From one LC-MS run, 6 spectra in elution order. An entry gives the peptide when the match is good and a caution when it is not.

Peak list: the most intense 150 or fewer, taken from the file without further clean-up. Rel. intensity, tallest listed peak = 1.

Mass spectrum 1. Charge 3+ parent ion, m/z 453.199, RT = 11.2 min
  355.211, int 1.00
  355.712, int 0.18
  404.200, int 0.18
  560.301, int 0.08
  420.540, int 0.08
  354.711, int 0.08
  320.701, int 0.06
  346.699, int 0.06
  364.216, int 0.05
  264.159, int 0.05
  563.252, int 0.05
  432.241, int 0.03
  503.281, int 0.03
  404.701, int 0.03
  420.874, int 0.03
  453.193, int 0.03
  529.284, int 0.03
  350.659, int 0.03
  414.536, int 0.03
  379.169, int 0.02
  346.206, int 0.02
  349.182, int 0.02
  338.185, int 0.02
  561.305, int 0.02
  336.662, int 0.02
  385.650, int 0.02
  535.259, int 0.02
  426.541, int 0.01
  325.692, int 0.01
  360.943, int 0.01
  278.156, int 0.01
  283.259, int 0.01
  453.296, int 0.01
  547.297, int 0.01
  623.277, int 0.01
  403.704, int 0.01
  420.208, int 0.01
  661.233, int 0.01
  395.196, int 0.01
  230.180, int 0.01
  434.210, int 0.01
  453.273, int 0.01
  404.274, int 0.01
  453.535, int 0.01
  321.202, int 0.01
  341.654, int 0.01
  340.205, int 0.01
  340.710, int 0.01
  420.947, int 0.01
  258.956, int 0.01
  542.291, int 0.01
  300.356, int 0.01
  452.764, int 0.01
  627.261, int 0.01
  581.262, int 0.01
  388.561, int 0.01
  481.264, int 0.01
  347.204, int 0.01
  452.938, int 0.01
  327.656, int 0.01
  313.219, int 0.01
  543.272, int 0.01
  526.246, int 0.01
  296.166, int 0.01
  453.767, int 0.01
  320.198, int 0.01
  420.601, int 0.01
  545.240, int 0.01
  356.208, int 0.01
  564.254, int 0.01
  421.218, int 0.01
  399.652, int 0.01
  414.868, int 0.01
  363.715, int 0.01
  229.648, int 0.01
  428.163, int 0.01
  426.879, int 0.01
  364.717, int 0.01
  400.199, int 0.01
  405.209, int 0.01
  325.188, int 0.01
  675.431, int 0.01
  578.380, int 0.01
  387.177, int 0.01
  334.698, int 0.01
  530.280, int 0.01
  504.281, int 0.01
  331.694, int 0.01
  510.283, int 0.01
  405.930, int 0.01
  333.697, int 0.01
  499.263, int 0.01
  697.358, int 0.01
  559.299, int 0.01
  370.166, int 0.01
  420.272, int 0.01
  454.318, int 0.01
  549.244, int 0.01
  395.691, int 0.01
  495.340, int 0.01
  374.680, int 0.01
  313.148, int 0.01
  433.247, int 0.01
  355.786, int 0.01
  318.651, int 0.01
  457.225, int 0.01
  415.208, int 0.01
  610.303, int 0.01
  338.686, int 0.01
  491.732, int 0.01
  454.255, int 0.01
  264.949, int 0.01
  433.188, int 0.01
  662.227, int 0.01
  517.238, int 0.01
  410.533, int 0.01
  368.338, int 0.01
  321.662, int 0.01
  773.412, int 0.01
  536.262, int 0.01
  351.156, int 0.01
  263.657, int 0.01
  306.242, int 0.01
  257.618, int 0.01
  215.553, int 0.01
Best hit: R(+6)DS(ph)SEHGAGGHR(+6)
Reliability: 55%
Next best: R(+6)DSS(ph)EHGAGGHR(+6) (45%)
Peak assignments (top candidate): y4 432.241, y5 503.281, y6 560.301, y7 697.358, y7++ 349.182, y9++ 457.225, b2 278.156, b5 661.233, b6++ 399.652, b7++ 428.163, y6-NH3 543.272, y10-H3PO4++ 491.732, y11-H3PO4++ 549.244, b4-H3PO4 434.210, b5-H3PO4 563.252, b6-H3PO4++ 350.659, b7-H3PO4++ 379.169, parent-H3PO4+++ 420.540, parent-H3PO4+++ iso1 420.874, y4 iso1 433.247, y5 iso1 504.281, y6 iso1 561.305, b5-H3PO4 iso1 564.254

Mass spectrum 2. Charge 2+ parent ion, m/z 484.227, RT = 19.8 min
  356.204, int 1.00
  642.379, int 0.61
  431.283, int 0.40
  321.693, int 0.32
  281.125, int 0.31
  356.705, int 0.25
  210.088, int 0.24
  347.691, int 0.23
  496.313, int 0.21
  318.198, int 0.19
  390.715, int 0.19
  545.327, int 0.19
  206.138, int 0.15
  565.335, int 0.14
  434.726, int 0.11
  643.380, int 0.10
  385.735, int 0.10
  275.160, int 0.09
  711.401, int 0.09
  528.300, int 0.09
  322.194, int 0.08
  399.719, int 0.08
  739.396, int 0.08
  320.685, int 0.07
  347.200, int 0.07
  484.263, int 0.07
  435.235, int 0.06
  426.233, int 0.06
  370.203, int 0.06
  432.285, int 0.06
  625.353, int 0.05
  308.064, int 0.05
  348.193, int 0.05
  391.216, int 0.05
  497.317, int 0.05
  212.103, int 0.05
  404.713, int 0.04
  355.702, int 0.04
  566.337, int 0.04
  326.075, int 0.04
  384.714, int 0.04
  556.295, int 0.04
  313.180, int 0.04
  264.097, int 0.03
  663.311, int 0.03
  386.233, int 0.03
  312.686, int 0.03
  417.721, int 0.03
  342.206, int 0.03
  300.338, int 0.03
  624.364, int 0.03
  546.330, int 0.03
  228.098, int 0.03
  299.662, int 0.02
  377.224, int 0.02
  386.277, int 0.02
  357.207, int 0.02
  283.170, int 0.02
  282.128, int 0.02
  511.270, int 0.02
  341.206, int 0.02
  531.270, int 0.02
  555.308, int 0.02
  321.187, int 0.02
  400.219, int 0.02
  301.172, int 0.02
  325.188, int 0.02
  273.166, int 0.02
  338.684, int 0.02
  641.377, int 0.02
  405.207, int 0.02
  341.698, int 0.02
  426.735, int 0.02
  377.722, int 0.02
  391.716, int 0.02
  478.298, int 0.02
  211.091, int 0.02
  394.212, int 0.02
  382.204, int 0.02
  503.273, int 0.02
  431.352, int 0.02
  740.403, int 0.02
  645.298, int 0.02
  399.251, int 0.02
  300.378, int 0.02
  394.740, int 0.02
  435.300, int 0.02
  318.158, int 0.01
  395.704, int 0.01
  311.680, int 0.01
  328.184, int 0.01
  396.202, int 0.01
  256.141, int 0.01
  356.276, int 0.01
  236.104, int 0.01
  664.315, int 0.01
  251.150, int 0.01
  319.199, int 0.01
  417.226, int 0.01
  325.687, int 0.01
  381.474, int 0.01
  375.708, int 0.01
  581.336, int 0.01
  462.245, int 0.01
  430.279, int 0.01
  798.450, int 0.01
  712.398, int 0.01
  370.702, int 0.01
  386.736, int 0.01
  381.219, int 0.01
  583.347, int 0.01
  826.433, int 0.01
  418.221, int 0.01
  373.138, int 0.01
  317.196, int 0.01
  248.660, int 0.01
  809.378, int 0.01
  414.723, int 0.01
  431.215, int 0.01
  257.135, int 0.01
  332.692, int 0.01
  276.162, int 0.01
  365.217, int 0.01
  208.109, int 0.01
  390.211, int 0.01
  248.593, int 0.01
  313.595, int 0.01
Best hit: ASS(ph)PNLHR(+6)
Reliability: 99%
Modifications: phosphorylation on S3 and a heavy SILAC label on R8; Matched intensity: 52%; Bond coverage: 5 of 7
Peak assignments: y2 318.198, y3 431.283, y4 545.327, y4++ 273.166, y5 642.379, y5++ 321.693, y6 809.378, b3 326.075, y2-NH3 301.172, y4-NH3 528.300, y5-NH3 625.353, y5-NH3++ 313.180, y6-H3PO4 711.401, y6-H3PO4++ 356.204, y7-H3PO4++ 399.719, b3-H3PO4 228.098, b3-H2O 308.064, parent-H3PO4++ 435.235, int(PN) 212.103, int(LH) 251.150, int(PNL) 325.188, int(PNLH) 462.245, y2 iso1 319.199, y5++ iso1 322.194, y6-H3PO4++ iso1 356.705, y6-H3PO4++ iso2 357.207, y7-H3PO4++ iso1 400.219, y3 iso1 432.285, y4 iso1 546.330, y5 iso1 643.380, y6-H3PO4 iso1 712.398

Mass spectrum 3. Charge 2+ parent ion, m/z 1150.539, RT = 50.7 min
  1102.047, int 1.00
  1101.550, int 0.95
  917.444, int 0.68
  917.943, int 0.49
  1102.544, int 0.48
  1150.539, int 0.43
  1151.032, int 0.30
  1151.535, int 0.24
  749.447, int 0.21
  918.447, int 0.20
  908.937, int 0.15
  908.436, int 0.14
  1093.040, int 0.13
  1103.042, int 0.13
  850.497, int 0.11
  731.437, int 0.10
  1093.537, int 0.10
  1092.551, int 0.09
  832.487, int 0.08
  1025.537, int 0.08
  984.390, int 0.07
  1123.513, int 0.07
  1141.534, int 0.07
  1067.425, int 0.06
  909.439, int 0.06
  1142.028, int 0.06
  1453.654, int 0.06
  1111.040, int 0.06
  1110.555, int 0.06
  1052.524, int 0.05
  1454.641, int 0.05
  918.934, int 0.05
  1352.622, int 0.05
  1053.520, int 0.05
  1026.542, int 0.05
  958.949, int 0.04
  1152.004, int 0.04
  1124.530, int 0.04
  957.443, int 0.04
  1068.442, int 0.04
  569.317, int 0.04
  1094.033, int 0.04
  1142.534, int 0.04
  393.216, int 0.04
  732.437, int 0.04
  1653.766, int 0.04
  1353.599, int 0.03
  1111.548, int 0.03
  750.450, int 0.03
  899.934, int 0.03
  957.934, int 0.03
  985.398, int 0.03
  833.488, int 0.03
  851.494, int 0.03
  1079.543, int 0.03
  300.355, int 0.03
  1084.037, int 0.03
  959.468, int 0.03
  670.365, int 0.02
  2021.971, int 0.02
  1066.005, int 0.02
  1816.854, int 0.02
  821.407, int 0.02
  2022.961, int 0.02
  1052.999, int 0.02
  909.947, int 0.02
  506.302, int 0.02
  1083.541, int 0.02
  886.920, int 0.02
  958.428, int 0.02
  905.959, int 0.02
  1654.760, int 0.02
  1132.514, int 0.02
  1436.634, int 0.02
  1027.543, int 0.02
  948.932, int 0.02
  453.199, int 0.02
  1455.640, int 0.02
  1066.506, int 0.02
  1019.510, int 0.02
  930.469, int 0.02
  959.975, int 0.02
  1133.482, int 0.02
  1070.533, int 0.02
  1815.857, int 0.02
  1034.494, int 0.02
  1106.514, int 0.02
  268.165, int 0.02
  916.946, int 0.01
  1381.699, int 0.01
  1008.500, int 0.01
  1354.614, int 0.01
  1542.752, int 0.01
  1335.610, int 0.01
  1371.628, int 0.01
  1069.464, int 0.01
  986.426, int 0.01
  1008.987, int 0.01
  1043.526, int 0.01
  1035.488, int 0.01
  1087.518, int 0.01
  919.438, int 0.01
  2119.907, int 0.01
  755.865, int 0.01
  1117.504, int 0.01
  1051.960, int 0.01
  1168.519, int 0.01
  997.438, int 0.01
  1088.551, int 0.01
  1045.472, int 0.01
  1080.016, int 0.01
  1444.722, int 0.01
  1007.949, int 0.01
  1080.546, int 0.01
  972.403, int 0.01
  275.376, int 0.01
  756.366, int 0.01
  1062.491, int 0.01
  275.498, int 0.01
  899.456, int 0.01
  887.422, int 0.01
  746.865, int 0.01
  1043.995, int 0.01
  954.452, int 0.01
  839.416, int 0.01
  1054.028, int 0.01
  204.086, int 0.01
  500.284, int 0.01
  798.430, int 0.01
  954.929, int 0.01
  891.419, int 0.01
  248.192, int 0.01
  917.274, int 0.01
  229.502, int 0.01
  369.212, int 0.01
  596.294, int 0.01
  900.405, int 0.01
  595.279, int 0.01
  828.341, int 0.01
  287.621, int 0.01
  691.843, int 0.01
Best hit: VSVTPPEESQNSDT(ph)PPR(+6)PDR(+6)
Reliability: 60%
Next best: VSVT(ph)PPEESQNSDTPPR(+6)PDR(+6) (25%); VSVTPPEESQNS(ph)DTPPR(+6)PDR(+6) (10%)
Peak assignments (top candidate): y3 393.216, y6 749.447, y7 930.469, y8 1045.472, y9 1132.514, y16++ 957.443, y17++ 1007.949, b8 839.416, b19 2119.907, y6-H2O 731.437, y7-H3PO4 832.487, y13-H3PO4++ 746.865, y16-H3PO4 1815.857, y17-H3PO4++ 958.949, y18-H3PO4++ 1008.500, b3-H2O 268.165, b4-H2O 369.212, b8-H2O 821.407, b9-H2O 908.436, b13-H2O 1352.622, b13-NH3 1353.599, b14-H3PO4 1453.654, b19-H3PO4 2021.971, b19-NH3++ 1051.960, parent-H3PO4++ 1101.550, parent-H2O++ 1141.534, parent++ 1150.539, int(PPEE) 453.199, int(PPR(+6)PD) 569.317, y6-H2O iso1 732.437, y6 iso1 750.450, y7-H3PO4 iso1 833.488, b9-H2O iso1 909.439, parent-H3PO4++ iso1 1102.047, parent-H3PO4++ iso2 1102.544, parent-H3PO4++ iso3 1103.042, parent-H2O++ iso1 1142.028, parent-H2O++ iso2 1142.534, parent++ iso1 1151.032, parent++ iso2 1151.535, b13-NH3 iso1 1354.614, y16-H3PO4 iso1 1816.854, b19-H3PO4 iso1 2022.961

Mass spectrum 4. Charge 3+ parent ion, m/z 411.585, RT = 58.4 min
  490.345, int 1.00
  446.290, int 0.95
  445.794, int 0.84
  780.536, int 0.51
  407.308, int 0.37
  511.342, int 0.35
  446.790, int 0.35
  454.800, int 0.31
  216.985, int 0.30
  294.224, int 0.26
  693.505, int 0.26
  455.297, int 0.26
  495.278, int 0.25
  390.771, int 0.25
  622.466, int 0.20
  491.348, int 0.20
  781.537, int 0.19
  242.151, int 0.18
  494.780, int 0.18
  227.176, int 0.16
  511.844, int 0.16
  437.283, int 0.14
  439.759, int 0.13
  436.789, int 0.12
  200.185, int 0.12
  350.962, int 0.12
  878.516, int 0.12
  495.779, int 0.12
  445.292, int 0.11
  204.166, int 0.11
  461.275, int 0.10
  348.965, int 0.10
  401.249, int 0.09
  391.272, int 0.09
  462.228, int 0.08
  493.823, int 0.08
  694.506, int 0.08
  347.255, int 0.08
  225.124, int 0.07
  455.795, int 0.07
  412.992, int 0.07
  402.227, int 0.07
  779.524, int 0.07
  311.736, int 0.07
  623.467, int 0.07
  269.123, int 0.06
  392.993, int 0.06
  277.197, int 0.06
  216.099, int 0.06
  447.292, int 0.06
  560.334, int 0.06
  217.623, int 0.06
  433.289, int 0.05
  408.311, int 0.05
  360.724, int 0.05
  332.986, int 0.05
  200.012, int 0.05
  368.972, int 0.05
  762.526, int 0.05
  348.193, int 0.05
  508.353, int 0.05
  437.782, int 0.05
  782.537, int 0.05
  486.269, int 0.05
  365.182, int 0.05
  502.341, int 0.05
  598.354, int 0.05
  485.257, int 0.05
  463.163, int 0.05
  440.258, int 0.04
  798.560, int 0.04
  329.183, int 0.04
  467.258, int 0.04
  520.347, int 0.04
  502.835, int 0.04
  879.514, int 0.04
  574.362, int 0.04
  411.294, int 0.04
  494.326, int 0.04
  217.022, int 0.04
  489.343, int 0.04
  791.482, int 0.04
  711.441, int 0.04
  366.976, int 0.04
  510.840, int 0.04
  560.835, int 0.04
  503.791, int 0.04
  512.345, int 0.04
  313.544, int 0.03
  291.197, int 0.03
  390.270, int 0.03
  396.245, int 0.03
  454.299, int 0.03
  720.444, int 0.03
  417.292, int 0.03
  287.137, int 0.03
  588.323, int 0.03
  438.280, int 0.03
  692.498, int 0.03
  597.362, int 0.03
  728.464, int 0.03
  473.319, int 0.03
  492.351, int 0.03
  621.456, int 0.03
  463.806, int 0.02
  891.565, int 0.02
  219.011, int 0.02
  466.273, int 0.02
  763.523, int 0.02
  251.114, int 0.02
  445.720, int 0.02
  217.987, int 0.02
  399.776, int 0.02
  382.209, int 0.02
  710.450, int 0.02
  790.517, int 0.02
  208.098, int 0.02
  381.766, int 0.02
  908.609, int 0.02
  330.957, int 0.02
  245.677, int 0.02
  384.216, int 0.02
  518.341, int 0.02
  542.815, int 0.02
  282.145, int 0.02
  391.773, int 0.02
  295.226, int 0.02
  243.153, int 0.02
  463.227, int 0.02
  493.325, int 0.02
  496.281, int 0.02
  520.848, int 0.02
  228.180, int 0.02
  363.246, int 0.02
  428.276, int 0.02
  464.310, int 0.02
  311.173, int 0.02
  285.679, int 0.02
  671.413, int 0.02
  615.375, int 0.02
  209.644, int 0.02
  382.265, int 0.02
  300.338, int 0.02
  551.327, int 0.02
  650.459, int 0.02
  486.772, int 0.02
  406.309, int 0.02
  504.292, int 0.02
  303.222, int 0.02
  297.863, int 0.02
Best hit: LLQSAK(+4)T(ph)ILR(+6)
Reliability: 99%
Modifications: a SILAC label on K6, phosphorylation on T7 and a heavy SILAC label on R10; Matched intensity: 51%; Bond coverage: 8 of 9
Peak assignments: y2 294.224, y3 407.308, y4 588.323, y5 720.444, y5++ 360.724, y6 791.482, y6++ 396.245, y7 878.516, y7++ 439.759, y8++ 503.791, y9++ 560.334, b2 227.176, y2-NH3 277.197, y4-H3PO4 490.345, y4-H3PO4++ 245.677, y5-H3PO4 622.466, y5-H3PO4++ 311.736, y6-H3PO4 693.505, y6-H3PO4++ 347.255, y7-H3PO4 780.536, y7-H3PO4++ 390.771, y8-H3PO4++ 454.800, y8-H2O++ 494.780, y8-NH3++ 495.278, y9-H3PO4++ 511.342, y9-H2O++ 551.327, b7-H3PO4 728.464, int(AK(+4)) 204.166, int(QS) 216.099, int(LQ) 242.151, int(QSA-H2O) 269.123, int(QSA) 287.137, int(SAK(+4)) 291.197, int(LQS-H2O) 311.173, int(LQS) 329.183, b2 iso1 228.180, int(LQ) iso1 243.153, y2 iso1 295.226, y7-H3PO4++ iso1 391.272, y7-H3PO4++ iso2 391.773, y3 iso1 408.311, y7++ iso1 440.258, y4-H3PO4 iso1 491.348, y4-H3PO4 iso2 492.351, y8-NH3++ iso1 495.779, y8-NH3++ iso2 496.281, y8++ iso1 504.292, y9-H3PO4++ iso1 511.844, y9-H3PO4++ iso2 512.345, y9++ iso1 560.835, y5-H3PO4 iso1 623.467, y6-H3PO4 iso1 694.506, y7-H3PO4 iso1 781.537, y7-H3PO4 iso2 782.537, y7 iso1 879.514

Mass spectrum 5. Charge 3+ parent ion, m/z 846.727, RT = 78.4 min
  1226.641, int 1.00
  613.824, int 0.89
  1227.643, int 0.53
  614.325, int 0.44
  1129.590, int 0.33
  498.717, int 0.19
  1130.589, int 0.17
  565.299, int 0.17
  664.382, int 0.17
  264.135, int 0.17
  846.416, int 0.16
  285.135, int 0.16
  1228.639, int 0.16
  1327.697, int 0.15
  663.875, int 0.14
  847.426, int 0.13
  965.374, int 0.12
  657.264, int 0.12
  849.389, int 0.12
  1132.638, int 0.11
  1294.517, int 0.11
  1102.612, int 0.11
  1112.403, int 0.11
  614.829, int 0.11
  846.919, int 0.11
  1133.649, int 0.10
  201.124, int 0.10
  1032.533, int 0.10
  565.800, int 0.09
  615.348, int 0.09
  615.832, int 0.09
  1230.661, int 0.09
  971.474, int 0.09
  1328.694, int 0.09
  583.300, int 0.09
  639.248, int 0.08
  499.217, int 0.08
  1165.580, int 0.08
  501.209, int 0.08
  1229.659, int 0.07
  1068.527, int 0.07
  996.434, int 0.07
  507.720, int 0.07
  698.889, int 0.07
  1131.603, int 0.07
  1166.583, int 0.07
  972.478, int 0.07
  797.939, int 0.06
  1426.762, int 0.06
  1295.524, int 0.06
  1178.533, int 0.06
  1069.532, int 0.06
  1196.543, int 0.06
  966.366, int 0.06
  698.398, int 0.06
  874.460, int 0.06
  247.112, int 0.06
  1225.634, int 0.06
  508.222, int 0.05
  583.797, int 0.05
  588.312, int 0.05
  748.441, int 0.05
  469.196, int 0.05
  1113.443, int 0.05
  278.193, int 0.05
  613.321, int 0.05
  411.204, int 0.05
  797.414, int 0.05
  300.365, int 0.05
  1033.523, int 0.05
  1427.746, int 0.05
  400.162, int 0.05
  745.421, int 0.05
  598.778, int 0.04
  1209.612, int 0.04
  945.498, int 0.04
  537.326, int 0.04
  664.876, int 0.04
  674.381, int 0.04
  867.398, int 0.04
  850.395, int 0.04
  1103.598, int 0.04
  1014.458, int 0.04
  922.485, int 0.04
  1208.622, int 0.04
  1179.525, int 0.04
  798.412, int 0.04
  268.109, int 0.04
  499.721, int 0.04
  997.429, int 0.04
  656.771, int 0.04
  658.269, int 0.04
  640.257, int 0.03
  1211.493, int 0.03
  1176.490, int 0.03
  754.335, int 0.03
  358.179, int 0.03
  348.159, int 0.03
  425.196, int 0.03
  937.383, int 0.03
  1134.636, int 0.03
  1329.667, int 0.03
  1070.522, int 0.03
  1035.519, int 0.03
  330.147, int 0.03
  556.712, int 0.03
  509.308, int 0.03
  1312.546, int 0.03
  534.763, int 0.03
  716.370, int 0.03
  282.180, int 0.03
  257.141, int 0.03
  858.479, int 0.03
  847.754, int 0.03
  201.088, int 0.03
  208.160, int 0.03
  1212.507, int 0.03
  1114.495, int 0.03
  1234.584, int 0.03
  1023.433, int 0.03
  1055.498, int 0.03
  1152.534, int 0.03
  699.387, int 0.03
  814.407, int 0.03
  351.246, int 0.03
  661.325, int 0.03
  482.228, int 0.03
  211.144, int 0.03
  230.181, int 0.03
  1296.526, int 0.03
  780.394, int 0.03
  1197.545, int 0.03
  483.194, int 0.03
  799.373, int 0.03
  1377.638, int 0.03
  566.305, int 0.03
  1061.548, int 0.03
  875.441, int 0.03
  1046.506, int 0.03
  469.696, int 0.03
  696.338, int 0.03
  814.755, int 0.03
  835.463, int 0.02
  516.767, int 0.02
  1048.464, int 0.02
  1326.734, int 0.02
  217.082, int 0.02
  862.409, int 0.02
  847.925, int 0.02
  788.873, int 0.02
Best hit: FHDTSS(ph)PLM(ox)VTPPSAEAHWAVR(+6)
Reliability: 65%
Next best: FHDTS(ph)SPLM(ox)VTPPSAEAHWAVR(+6) (30%)
Peak assignments (top candidate): y3 351.246, y4 537.326, y5 674.381, y6 745.421, y7 874.460, y8 945.498, y9 1032.533, y9++ 516.767, y10 1129.590, y10++ 565.299, y11 1226.641, y11++ 613.824, y12 1327.697, y13 1426.762, b2 285.135, b3 400.162, b4 501.209, b8 965.374, b8++ 483.194, b9 1112.403, b9++ 556.712, b10 1211.493, b11 1312.546, b11++ 656.771, y11-H2O 1208.622, y11-NH3 1209.612, b6-H3PO4 657.264, b8-H3PO4 867.398, b9-H3PO4++ 507.720, b11-H2O 1294.517, a2 257.141, a8 937.383, int(AE) 201.088, int(VT) 201.124, int(PL) 211.144, int(DT) 217.082, int(M(ox)V) 247.112, int(M(ox)VT-H2O) 330.147, int(M(ox)VT) 348.159, int(PLM(ox)) 358.179, int(PPSAE) 482.228, b9-H3PO4++ iso1 508.222, y10++ iso1 565.800, y10++ iso2 566.305, y11++ iso1 614.325, y11++ iso2 614.829, b6-H3PO4 iso1 658.269, y10 iso1 1130.589, y11 iso1 1227.643, y11 iso2 1228.639, b11-H2O iso1 1295.524, b11-H2O iso2 1296.526, y12 iso1 1328.694

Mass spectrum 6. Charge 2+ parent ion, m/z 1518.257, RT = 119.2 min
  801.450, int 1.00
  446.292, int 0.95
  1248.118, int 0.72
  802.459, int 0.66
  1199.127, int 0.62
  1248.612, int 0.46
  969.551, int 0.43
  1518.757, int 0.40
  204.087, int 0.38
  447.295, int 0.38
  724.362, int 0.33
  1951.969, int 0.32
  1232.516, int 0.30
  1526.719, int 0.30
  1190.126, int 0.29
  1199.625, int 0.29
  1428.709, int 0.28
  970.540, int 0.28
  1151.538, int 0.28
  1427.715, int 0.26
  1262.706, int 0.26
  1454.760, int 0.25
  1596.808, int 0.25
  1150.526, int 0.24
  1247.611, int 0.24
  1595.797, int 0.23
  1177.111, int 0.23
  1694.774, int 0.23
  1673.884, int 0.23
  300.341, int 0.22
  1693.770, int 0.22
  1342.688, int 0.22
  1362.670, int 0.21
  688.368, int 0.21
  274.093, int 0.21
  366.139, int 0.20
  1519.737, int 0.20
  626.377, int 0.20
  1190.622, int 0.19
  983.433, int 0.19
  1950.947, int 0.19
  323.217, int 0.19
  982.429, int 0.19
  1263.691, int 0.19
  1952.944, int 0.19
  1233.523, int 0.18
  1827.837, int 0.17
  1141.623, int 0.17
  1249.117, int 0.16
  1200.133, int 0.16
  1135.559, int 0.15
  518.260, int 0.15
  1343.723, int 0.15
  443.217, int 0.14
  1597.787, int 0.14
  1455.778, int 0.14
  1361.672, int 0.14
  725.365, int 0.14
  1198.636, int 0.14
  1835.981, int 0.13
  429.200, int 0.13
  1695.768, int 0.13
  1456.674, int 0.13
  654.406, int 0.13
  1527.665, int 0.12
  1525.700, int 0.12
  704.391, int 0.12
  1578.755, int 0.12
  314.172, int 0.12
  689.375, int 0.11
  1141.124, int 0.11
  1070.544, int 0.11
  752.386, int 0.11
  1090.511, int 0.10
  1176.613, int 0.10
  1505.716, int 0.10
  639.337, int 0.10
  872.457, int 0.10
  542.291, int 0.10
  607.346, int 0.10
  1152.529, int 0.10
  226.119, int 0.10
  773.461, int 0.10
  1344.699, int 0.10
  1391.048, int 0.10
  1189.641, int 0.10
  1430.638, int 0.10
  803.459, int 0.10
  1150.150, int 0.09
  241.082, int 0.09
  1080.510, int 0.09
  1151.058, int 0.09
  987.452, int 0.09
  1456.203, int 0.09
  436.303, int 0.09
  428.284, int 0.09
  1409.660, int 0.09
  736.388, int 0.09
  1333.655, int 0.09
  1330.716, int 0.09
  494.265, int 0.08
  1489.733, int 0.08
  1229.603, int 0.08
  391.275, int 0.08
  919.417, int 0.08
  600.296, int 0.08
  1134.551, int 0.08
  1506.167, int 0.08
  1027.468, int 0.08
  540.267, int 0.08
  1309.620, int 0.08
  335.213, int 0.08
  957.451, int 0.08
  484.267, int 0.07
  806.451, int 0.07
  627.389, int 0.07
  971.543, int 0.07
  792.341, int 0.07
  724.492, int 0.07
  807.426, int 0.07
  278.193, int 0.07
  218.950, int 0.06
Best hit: LAEEVPPPPEGLIPAPPVPETT(ph)PT(ph)PPTK(+4)
Reliability: 65%
Next best: LAEEVPPPPEGLIPAPPVPET(ph)TPT(ph)PPTK(+4) (25%)
Peak assignments (top candidate): y4 446.292, y6 724.362, y10 1232.516, y13 1525.700, y15 1693.770, y23++ 1247.611, y25++ 1361.672, b3 314.172, b4 443.217, b5 542.291, b6 639.337, b7 736.388, y4-H2O 428.284, y6-H3PO4 626.377, y10-H3PO4 1134.551, y13-H3PO4 1427.715, y15-H3PO4 1595.797, y23-H3PO4++ 1198.636, int(AEEV) 429.200, int(PPEGL) 494.265, int(PPPPE) 518.260, int(PPEGLI) 607.346, y4 iso1 447.295, y6 iso1 725.365, y10 iso1 1233.523, y13-H3PO4 iso1 1428.709, y15-H3PO4 iso1 1596.808, y15 iso1 1694.774, y15 iso2 1695.768

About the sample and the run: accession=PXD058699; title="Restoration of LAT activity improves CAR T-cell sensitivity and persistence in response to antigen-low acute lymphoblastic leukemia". Biological source: Homo sapiens. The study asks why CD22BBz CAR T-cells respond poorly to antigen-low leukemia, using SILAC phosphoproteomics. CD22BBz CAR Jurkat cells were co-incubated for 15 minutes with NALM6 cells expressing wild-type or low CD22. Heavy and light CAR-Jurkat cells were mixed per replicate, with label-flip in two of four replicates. SDS/TCEP lysis, SP3 digestion with Lys-C/trypsin, TiO2 then Fe-NTA phosphopeptide enrichment, high-pH C18 fractionation into 12 concatenated fractions; SILAC (light/medium/heavy) analysed on Q Exactive HF-X. Sample details: strain: Jurkat (CD22BBz CAR clone) co-incubated with NALM6; material: cells; time: 15 min co-incubation; extract: phosphopeptides (TiO2 and Fe-NTA enrichment); fraction: high pH fraction 11. Proteolysis: trypsin. Instrument and fragmentation method: Q Exactive HF-X, HCD.